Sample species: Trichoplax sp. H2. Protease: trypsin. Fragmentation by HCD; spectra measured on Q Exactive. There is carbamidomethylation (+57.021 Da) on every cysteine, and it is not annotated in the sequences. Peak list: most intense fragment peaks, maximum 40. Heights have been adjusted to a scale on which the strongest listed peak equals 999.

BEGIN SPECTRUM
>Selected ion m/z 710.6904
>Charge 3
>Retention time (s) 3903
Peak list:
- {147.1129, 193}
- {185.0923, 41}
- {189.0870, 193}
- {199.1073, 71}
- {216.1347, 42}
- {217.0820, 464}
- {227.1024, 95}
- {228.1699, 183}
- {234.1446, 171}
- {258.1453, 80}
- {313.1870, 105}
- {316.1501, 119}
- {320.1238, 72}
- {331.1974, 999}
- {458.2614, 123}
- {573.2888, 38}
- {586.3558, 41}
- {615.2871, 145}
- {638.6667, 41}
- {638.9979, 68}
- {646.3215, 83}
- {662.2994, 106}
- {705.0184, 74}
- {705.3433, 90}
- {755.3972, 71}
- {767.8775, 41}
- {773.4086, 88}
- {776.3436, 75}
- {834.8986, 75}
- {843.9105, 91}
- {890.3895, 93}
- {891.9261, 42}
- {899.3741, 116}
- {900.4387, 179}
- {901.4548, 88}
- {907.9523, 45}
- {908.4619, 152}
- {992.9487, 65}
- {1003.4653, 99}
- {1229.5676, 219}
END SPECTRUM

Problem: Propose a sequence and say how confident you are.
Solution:
1. SEVKETVKPELNSNEDPSK	0.99

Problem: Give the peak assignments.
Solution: 331.20 y3 | 217.08 b2 | 1229.57 y11 | 189.09 a2 | 147.11 y1 | 228.17 int. VK | 900.44 b16^2+ | 234.14 y2 | 615.29 y11^2+ | 458.26 int. VKET | 316.15 b3 | 313.19 y3-H2O | 1003.47 y9 | 227.10 int. PE | 890.39 y8 | 843.91 y15^2+ | 773.41 b7 | 258.15 int. KE | 834.90 y15-H2O^2+ | 776.34 y7 | 705.02 parent-NH3^3+ | 755.40 b7-H2O | 199.11 int. PE-CO | 639.00 y17^3+ isotope | 907.95 y16^2+ | 891.93 b16-NH3^2+ | 216.13 y2-H2O | 638.67 y17^3+ | 185.09 int. PS | 573.29 b5